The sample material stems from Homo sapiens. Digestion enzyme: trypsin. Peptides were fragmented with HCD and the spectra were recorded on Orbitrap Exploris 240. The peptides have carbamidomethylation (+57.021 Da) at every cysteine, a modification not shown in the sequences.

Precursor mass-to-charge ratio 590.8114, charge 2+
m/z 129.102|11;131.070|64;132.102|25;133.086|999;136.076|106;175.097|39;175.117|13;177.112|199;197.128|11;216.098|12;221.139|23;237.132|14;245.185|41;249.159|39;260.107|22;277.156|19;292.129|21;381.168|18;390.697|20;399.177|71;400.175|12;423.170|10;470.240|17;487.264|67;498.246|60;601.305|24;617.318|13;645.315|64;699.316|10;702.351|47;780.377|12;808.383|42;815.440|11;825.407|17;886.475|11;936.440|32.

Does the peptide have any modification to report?
No.

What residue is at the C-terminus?
Leucine or isoleucine, written L/I.

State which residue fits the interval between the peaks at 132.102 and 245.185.
The residue mass of leucine or isoleucine (L/I) is 113.084, which matches the gap of 113.083.

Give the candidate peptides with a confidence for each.
NFHVFYQLL - 0.99

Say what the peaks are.
136.08 [Y immonium], 399.18 [b3], 645.32 [b5], 498.25 [b4], 808.38 [b6], 245.19 [y2], 936.44 [b7], 132.10 [y1], 381.17 [b3-18], 617.32 [a5]

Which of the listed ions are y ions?
y1 and y2.